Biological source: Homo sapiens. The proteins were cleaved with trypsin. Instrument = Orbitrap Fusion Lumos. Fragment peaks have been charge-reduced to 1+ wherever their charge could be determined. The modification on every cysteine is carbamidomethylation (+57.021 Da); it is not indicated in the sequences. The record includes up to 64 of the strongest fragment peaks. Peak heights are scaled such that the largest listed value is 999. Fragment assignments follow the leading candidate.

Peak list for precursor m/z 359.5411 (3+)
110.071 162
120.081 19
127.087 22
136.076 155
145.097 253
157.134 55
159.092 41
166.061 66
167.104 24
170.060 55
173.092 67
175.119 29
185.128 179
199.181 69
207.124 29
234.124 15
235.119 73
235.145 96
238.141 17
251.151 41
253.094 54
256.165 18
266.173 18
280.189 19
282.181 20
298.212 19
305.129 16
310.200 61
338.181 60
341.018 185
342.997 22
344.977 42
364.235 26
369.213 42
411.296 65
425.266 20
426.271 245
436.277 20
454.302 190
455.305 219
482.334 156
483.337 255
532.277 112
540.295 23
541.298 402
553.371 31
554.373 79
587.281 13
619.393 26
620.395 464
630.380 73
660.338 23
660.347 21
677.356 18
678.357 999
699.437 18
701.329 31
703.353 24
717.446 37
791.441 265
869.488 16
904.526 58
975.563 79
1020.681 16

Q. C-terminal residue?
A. Arginine, i.e. R.

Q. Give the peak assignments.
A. {"y1 +R(+10.01)": 185.128, "y2 +A": 256.165, "y4 +GL": 426.271, "y5 +D": 541.298, "y6 +H": 678.357, "y7 +I": 791.441, "y8 +L": 904.526, "y9 +A": 975.563, "b2 +TA": 173.092, "y6-H2O": 660.347, "a2": 145.097, "internal-IH": 251.151, "internal-HD": 253.094, "internal-ALI": 298.212, "internal-LIH": 364.235, "imm(H)": 110.071}

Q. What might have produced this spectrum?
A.
* TALIHDGLAR(+10.01)	99%